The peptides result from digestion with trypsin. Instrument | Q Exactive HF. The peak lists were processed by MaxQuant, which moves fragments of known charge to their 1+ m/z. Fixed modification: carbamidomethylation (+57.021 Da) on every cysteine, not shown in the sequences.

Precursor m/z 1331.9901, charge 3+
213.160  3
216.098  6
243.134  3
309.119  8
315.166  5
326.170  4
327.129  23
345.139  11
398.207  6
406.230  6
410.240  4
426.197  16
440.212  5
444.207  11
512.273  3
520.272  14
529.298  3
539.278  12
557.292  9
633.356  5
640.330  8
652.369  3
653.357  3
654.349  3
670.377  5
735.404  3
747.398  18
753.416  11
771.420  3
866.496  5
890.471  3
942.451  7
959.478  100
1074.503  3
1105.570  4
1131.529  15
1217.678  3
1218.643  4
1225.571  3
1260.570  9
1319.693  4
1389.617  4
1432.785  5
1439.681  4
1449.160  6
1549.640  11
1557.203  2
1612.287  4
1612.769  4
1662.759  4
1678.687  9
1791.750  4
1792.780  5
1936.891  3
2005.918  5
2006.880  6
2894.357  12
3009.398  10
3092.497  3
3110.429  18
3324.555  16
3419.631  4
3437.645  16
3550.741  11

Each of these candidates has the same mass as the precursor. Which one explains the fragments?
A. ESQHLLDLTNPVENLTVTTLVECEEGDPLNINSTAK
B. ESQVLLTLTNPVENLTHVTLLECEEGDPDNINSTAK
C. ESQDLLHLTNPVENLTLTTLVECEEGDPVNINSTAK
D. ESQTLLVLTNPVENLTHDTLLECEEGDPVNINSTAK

Which one? B, ESQVLLTLTNPVENLTHVTLLECEEGDPDNINSTAK. Ion matches (b and y): 5 for A, 24 for B, 6 for C and 10 for D.

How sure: 99%
Peak identities: 406.230 [y4]; 520.272 [y5]; 633.356 [y6]; 747.398 [y7]; 959.478 [y9]; 1074.503 [y10]; 1131.529 [y11]; 1260.570 [y12]; 1389.617 [y13]; 1549.640 [y14]; 1678.687 [y15]; 1791.750 [y16]; 2005.918 [y18]; 3009.398 [y27]; 3110.429 [y28]; 1612.287 [y29++]; 3324.555 [y30]; 3437.645 [y31]; 3550.741 [y32]; 345.139 [b3]; 444.207 [b4]; 557.292 [b5]; 670.377 [b6]; 771.420 [b7]; 942.451 [y9-NH3]; 1439.681 [y26-NH3++]; 3419.631 [y31-H2O]; 327.129 [b3-H2O]; 426.197 [b4-H2O]; 539.278 [b5-H2O]; 652.369 [b6-H2O]; 653.357 [b6-NH3]; 753.416 [b7-H2O]; 866.496 [b8-H2O]; 529.298 [a5]; 213.160 [VL internal]; 216.098 [SQ internal]; 243.134 [LE internal]; 315.166 [SQV internal]; 326.170 [PVE internal]; 440.212 [NPVE internal]; 654.349 [PVENLT internal]